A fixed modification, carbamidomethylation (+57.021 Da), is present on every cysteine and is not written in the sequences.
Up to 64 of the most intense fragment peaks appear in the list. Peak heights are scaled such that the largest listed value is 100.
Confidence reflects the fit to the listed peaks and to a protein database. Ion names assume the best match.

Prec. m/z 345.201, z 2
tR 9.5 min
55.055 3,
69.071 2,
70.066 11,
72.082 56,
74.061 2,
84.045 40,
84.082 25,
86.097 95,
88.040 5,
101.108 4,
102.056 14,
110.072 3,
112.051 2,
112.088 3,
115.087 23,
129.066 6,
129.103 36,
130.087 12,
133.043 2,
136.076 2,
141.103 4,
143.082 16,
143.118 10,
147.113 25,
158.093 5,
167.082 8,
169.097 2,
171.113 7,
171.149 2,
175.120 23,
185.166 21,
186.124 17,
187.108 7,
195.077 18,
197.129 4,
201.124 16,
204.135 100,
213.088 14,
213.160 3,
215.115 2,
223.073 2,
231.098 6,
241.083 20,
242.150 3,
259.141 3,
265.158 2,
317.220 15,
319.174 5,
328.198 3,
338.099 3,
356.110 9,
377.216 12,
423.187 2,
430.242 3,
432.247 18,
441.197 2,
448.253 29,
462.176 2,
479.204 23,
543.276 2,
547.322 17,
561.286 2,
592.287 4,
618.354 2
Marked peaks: 72.082 imm(V) | 74.061 imm(T) | 112.088 imm(R-NH3) | 115.087 a2 | 143.082 b2 | 158.093 y1-NH3 | 175.120 y1 | 242.150 b3 | 259.141 y2-NH3 | 265.158 y5-H2O²⁺ | 377.216 y3 | 430.242 y4-H2O | 448.253 y4 | 547.322 y5 | 618.354 y6
Possible identities:
#1 AAVATTR | confident
PTMs: none | Molecular formula: C28H52N10O10 | Calculated mass: 688.3868 Da | Share of listed intensity explained: 24% | Cleavages seen: 5 of 6 | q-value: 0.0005 | Protein: Nucleolar complex protein 2 homolog (NOC2L, Q9Y3T9) | Species: Homo sapiens | Neutral mass: 688.387 Da

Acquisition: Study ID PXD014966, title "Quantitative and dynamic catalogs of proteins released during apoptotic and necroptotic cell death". organism=Homo sapiens. Conditions of this sample: treatment: vehicle (DMSO); time: 7 h; method: label-free. Enzyme used for proteolysis: trypsin. Acquired with HCD fragmentation.